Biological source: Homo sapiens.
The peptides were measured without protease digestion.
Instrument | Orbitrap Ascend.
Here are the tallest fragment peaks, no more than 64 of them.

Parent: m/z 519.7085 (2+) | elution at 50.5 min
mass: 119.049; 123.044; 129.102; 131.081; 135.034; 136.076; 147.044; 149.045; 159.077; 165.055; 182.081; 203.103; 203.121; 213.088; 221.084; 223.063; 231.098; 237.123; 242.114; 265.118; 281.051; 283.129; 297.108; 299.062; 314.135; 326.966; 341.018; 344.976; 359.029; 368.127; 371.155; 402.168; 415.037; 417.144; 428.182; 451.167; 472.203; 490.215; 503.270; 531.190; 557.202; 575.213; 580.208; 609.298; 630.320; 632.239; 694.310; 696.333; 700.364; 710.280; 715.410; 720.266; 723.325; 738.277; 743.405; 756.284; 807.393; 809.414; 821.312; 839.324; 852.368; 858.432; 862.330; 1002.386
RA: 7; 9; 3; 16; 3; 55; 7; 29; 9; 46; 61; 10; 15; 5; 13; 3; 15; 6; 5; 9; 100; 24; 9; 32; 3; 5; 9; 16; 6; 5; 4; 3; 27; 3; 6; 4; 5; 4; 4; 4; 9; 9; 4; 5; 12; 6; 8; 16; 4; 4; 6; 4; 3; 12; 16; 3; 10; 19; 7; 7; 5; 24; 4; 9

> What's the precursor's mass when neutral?
The expression (m/z − 1.00728) × 2 evaluates to 1037.402 Da.

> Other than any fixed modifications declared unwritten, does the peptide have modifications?
Modifications to report: none.

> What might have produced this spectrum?
SATETCYTY (confidence 99%)

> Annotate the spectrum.
* 131.081 = a2
* 136.076 = imm Y
* 159.077 = b2
* 182.081 = y1
* 242.114 = b3-18
* 265.118 = y2-18
* 283.129 = y2
* 368.127 = int. TCY
* 371.155 = b4-18
* 428.182 = y3-18
* 472.203 = b5-18
* 490.215 = b5
* 531.190 = y4-18
* 575.213 = b6-18
* 632.239 = y5-18
* 738.277 = b7-18
* 756.284 = b7
* 839.324 = b8-18
* 862.330 = y7-18

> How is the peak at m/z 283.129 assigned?
mz=283.129; ion=y2; description=the last 2 residues (TY), charge 1+